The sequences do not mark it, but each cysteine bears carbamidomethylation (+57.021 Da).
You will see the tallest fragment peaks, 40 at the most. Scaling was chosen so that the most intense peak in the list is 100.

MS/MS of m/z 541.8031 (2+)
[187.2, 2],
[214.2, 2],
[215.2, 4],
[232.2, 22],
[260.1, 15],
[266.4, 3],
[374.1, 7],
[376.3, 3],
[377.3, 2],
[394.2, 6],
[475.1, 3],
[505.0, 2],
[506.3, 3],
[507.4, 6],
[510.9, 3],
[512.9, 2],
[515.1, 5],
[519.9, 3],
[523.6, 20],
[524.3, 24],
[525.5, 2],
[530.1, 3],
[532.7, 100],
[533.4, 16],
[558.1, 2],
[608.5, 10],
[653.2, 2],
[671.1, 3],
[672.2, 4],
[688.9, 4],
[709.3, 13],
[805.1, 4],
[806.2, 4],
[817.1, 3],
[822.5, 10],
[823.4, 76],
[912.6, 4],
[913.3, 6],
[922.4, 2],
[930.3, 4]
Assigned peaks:
394.2,y3
507.4,y4
608.5,y5
709.3,y6
823.4,y7
260.1,b2
374.1,b3
475.1,b4
930.3,b8
376.3,y3-H2O
558.1,b5-H2O
672.2,b6-NH3
913.3,b8-NH3
232.2,a2
532.7,precursor-H2O++
Top candidate: CVNTTLQIK[+6.0201], probability 99%
Modifications: a heavy SILAC label on K9 | Bonds covered: 6 of 8 | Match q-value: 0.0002 | Protein's organism: Mus musculus | Measured neutral mass: 1081.592 Da | Stretches of unproven order: C1-V2, Q7-I8

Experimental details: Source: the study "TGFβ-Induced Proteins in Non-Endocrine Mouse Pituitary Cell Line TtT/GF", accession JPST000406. The biological material was derived from Mus musculus. Conditions of this sample: strain: TtT/GF; material: cultured cells; silac mix: vehicle (light) and SB431542 TGFβ receptor I inhibitor (heavy); fraction: fraction 19. The digestion used trypsin. Acquired on LTQ Orbitrap. Fragment masses are of low resolution, good to about 0.5 m/z.